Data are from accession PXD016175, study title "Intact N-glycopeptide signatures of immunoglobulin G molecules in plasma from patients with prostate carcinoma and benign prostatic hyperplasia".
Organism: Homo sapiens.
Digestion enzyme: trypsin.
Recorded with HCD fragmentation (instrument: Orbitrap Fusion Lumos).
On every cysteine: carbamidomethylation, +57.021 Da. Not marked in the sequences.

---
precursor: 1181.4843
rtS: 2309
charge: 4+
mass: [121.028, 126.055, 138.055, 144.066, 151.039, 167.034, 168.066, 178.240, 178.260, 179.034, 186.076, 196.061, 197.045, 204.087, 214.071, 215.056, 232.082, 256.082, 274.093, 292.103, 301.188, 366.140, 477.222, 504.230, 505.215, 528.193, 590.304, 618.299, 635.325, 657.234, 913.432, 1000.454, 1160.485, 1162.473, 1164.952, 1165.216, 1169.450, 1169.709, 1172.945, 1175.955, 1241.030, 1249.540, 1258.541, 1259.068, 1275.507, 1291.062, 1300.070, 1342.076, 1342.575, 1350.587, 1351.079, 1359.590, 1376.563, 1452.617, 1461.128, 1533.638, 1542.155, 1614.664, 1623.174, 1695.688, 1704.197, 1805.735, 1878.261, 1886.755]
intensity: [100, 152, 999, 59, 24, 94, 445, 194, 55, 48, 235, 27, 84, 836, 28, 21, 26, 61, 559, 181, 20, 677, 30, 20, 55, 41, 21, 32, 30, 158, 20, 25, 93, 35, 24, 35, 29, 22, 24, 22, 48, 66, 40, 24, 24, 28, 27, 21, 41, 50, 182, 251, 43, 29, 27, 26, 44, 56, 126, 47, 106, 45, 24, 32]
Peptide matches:
* QQQHLFGSNVTDCSGNFCLFR, glycosylated (about 2206 Da of glycan, composition uncertain), taking the precursor as the M+2 isotope peak [90%]
Precursor neutral mass: 4721.908 Da
What each peak is: HexNAc fragment = 138.055, HexNAc = 204.087, HexHexNAc = 366.140, NeuAc-H2O = 274.093, HexNAc-2H2O = 168.066, Y1++ = 1359.590, HexNAc-H2O = 186.076, NeuAc = 292.103, HexHexNAcNeuAc = 657.234, Y4++ = 1623.174, Y5++ = 1704.197, y9 = 1160.485, HexNAc fragment = 144.066, b4-NH3 = 505.215, Y3++ = 1542.155, y11 = 1376.563, Hex2HexNAc = 528.193, b20-NH3++ = 1162.473, b5-NH3 = 618.299, b5 = 635.325, Y2++ = 1461.128, y8 = 1000.454, y10 = 1275.507, b4-H2O = 504.230, y7 = 913.432